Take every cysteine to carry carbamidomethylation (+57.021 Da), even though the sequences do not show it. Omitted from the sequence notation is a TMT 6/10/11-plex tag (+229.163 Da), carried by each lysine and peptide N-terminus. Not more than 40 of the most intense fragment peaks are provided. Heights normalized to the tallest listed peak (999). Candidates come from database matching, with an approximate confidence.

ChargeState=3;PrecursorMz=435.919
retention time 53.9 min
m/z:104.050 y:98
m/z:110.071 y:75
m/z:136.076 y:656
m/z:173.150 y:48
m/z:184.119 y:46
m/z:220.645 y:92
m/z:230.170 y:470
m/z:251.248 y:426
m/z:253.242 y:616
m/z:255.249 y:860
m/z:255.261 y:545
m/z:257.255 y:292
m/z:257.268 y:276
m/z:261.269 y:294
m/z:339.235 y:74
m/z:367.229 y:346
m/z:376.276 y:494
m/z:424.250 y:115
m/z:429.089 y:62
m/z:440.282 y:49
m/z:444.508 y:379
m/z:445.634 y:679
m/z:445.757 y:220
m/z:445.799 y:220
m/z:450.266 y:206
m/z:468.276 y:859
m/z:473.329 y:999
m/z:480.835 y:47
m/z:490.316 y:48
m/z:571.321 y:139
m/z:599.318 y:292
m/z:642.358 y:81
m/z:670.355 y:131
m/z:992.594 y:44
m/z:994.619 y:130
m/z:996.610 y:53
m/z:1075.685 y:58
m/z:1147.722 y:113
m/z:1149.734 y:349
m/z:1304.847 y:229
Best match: HTMAYPK (confidence 99%)
Modified residues: only the fixed ones | Theoretical neutral mass: 1304.7317 Da | Cleavages seen: 6 of 6 | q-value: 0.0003 | Protein: Hydroxy-delta-5-steroid dehydrogenase, 3 beta- and steroid delta-isomerase (A0A3Q2E282) | Position in protein: 154-160 | Protein's organism: Cyprinodon variegatus | Observed mass: 1304.735 Da | Stretches of unproven order: none
Peak assignments: 110.07: immonium H; 136.08: immonium Y; 184.12: b1++; 230.17: cleaved tag; 339.24: a1; 367.23: b1; 376.28: y1; 440.28: a2; 450.27: b2-H2O; 468.28: b2; 473.33: y2; 571.32: a3; 599.32: b3; 642.36: a4; 670.36: b4

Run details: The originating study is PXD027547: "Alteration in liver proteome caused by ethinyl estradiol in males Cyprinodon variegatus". This sample is of Cyprinodon variegatus origin. Conditions of this sample: run type: fraction series; material: liver; sex: male; TMT mix: 5 ethinyl estradiol 100 ng/L pools and 5 solvent control (DMSO) pools; time: 7 days exposure. The enzyme used for digestion was trypsin. The measurements were made on LTQ Orbitrap Elite.